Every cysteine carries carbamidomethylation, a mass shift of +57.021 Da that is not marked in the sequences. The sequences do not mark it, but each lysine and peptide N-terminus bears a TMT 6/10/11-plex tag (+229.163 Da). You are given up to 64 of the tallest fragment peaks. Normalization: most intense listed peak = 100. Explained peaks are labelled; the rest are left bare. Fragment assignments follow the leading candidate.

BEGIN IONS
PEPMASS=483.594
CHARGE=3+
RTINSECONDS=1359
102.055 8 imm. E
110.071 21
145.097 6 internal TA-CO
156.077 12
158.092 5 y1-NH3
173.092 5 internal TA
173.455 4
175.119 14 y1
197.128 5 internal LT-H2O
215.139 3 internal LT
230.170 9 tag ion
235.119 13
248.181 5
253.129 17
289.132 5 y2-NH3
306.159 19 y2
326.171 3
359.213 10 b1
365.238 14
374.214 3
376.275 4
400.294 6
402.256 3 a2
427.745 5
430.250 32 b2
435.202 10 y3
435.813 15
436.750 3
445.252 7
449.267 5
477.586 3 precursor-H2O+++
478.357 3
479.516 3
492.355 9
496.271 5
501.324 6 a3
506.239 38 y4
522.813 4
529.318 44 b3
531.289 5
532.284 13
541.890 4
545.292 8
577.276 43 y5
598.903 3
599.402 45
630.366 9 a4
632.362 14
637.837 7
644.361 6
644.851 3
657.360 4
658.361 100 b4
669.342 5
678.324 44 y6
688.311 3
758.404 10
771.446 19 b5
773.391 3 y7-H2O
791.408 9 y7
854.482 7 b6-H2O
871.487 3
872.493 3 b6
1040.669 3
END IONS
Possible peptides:
  EAVELTAAEMR [0.99]
Chemical formula: C58[13C]4H106N15[15N]O21S
Calculated mass: 1447.7544 Da
Share of listed intensity explained: 61%
Protein match: A-kinase anchor protein 4 (AKAP4, Q5JQC9)
Neutral mass: 1447.760 Da
Termini: one end was not made by the enzyme
Stretches of unproven order: none

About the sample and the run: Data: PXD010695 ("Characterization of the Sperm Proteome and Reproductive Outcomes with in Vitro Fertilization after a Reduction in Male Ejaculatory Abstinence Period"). Origin (species): Homo sapiens. Recorded for this sample: material: sperm from semen; clinical group: normal. Proteins were cut into peptides with trypsin. Run on Orbitrap Fusion, fragmented with HCD.